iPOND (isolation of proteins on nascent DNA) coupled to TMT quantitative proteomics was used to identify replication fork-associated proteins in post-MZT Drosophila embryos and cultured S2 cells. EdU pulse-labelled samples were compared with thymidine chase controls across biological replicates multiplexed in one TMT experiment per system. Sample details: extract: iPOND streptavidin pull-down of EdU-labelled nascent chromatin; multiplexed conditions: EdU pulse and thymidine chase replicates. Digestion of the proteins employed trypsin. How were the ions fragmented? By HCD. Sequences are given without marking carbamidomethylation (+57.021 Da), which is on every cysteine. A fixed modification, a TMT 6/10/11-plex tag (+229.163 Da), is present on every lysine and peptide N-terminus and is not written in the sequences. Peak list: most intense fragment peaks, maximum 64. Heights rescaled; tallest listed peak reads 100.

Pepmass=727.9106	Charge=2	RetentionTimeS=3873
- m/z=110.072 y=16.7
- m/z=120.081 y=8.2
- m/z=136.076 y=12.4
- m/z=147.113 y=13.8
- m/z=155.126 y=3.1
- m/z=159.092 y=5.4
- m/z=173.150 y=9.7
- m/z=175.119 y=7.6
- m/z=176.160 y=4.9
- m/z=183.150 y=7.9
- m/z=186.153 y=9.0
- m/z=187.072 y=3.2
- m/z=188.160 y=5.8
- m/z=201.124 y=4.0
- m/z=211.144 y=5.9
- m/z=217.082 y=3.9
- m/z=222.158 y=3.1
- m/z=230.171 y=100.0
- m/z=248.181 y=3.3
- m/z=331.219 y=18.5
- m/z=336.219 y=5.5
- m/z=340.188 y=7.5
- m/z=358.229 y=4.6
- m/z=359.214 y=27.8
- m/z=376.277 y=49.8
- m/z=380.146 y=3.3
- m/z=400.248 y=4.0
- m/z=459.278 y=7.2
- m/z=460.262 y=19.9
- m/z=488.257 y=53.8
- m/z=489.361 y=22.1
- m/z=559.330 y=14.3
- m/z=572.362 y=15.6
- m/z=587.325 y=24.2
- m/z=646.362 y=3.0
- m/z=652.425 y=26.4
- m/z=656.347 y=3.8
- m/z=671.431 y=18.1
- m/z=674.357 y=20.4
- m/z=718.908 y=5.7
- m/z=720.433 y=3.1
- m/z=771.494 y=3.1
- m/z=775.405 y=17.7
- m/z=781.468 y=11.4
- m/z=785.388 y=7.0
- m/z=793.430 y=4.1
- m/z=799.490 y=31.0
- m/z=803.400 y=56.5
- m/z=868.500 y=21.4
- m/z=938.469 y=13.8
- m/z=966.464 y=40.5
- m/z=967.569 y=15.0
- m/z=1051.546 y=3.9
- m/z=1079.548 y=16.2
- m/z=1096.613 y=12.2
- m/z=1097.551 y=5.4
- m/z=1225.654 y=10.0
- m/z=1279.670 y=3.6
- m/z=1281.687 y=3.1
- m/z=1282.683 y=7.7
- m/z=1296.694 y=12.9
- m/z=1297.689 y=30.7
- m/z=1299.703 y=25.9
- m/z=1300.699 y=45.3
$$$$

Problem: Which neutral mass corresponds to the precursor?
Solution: It is 1453.807 Da, since (m/z − 1.00728) × 2 gives that value.

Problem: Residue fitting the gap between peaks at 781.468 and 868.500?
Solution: Spacing 87.032 -> serine (S), residue mass 87.032.

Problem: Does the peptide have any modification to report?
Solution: No modifications to list.

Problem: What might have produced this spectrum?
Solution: EEVSEYLK
Estimated probability: 99%

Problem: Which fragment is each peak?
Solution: immonium Y at 136.076 | int(SE) at 217.082 | intact tag at 230.171 | a1 at 331.219 | b1 at 359.214 | y1 at 376.277 | int(SEY) at 380.146 | a2 at 460.262 | b2 at 488.257 | y2 at 489.361 | a3 at 559.330 | b3 at 587.325 | a4 at 646.362 | y3 at 652.425 | b4-H2O at 656.347 | b4 at 674.357 | prec-H2O++ at 718.908 | a5 at 775.405 | y4 at 781.468 | b5-H2O at 785.388 | b5 at 803.400 | y5 at 868.500 | a6 at 938.469 | b6 at 966.464 | y6 at 967.569 | b7 at 1079.548 | y7 at 1096.613